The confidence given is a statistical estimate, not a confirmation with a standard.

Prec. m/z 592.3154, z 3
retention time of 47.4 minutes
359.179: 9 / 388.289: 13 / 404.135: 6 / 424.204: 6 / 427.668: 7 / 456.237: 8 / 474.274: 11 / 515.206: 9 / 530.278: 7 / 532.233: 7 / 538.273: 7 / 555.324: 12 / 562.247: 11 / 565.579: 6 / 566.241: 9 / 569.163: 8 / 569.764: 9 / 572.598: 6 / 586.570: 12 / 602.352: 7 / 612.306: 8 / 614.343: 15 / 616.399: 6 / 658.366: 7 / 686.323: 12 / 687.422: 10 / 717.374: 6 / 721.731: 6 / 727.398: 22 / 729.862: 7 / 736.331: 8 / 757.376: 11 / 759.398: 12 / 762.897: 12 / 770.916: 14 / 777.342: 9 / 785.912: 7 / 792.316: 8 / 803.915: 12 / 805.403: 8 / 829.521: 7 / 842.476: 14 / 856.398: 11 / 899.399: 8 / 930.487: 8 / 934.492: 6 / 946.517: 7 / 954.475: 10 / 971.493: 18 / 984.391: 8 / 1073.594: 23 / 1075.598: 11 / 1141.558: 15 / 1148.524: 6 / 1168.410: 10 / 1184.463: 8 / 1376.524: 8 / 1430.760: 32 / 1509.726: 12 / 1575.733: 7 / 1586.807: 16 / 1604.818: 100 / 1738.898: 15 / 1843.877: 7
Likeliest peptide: GLSSDNKPM[Oxidation]VNLDKLK
Confidence: 0.99
Modifications: oxidation on M9; Monoisotopic mass: 1773.9295 Da; Explained intensity: 32%; Bond coverage: 7 of 15; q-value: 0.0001; Organism: Homo sapiens; Residues whose order the peaks leave open: G1-L2, N6-K7, P8-N11, L12-D13, K14-K16
Assigned peaks:
| m/z | ion |
|---|---|
| 388.289 | y3 |
| 404.135 | SSDN internal |
| 616.399 | y5 |
| 658.366 | y11++ |
| 727.398 | y13-CH4SO++ |
| 759.398 | y13++ |
| 1073.594 | y9 |
| 1430.760 | y12 |
| 1586.807 | y14-H2O |
| 1604.818 | y14 |

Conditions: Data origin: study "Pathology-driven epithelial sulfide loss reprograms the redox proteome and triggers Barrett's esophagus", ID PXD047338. The sample was sourced from Homo sapiens. The sample: material: esophageal biopsy. Digest: trypsin. MS/MS acquired on timsTOF Pro 2.